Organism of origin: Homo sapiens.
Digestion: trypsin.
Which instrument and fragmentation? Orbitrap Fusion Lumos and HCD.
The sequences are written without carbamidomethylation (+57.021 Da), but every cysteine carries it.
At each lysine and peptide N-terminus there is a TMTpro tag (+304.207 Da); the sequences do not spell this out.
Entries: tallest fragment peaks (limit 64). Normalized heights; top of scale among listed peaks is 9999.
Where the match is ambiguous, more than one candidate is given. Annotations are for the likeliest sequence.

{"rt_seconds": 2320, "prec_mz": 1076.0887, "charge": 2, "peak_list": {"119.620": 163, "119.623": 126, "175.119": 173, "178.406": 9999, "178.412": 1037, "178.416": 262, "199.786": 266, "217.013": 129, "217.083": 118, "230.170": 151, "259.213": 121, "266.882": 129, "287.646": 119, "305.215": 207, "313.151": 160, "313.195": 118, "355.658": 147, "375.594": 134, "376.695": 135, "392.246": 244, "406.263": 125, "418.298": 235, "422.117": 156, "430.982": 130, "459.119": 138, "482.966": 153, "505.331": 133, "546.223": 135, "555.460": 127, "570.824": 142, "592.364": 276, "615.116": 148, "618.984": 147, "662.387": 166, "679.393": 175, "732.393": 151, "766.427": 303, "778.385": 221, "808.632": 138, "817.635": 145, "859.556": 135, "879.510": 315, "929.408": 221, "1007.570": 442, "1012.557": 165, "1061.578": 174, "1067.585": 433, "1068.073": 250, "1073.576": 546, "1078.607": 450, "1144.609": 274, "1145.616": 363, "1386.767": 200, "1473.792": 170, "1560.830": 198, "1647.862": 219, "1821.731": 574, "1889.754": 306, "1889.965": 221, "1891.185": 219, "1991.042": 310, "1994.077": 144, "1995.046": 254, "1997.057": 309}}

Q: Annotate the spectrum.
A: 1073.576 -> y10, 1078.607 -> b8, 1007.570 -> b7, 1067.585 -> p-NH3^2, 1145.616 -> y11 isotope, 879.510 -> b6, 766.427 -> b5, 592.364 -> b3, 1144.609 -> y11, 392.246 -> b1, 778.385 -> y7, 305.215 -> cleaved tag, 679.393 -> b4, 1061.578 -> b8-NH3, 175.119 -> y1, 505.331 -> b2

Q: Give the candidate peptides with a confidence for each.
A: SLSSSLQAPVVSTVGMQR - 0.99

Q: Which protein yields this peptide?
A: Keratin, type I cytoskeletal 20 (KRT20, P35900), residues 11 to 28.

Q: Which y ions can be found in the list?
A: y1, y7, y10 and y11.

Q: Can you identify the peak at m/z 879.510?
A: The ion b6 gives the peak at m/z 879.510; it corresponds to the first 6 residues (SLSSSL), charge 1+.

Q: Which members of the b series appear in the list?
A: b1, b2, b3, b4, b5, b6, b7 and b8.